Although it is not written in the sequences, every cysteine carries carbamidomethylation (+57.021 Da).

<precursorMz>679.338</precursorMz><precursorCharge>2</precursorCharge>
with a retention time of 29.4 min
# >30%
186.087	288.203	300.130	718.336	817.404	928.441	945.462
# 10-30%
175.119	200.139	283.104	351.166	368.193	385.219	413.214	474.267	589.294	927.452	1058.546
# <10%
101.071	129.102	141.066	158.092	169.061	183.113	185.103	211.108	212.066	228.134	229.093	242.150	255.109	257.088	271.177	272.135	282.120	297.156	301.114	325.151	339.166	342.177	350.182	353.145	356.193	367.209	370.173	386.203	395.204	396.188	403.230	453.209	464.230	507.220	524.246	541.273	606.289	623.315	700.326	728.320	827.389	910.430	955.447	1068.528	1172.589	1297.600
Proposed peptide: ANNIQVEDADIR
Estimated probability: 0.99
PTMs: none
Formula: C55H92N18O22
Monoisotopic mass: 1356.6634 Da
Explained intensity: 88%
Cleavages seen: 10 of 11
Neutral mass: 1356.661 Da
Peak labels:
imm(Q)	101.071
a2	158.092
b2-NH3	169.061
y1	175.119
b2	186.087
internal NI-CO	200.139
internal NI	228.134
internal NN	229.093
internal IQ	242.150
y2-NH3	271.177
a3	272.135
b3-H2O	282.120
b3-NH3	283.104
y2	288.203
b3	300.130
internal NNI	342.177
internal NIQ	356.193
y3-H2O	385.219
y3-NH3	386.203
b4-H2O	395.204
b4-NH3	396.188
y3	403.230
b4	413.214
y8-H2O²⁺	464.230
y4	474.267
b5-NH3	524.246
b5	541.273
y5	589.294
b6-NH3	623.315
y6-H2O	700.326
y6	718.336
y7	817.404
y8-H2O	927.452
y8-NH3	928.441
y8	945.462
b9	955.447
y9	1058.546
y10	1172.589

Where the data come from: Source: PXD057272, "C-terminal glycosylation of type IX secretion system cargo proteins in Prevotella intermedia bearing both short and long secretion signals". The sample originates from Prevotella intermedia ATCC 25611 = DSM 20706. Peptides were generated by digestion with trypsin. Instrument = Orbitrap Fusion Lumos.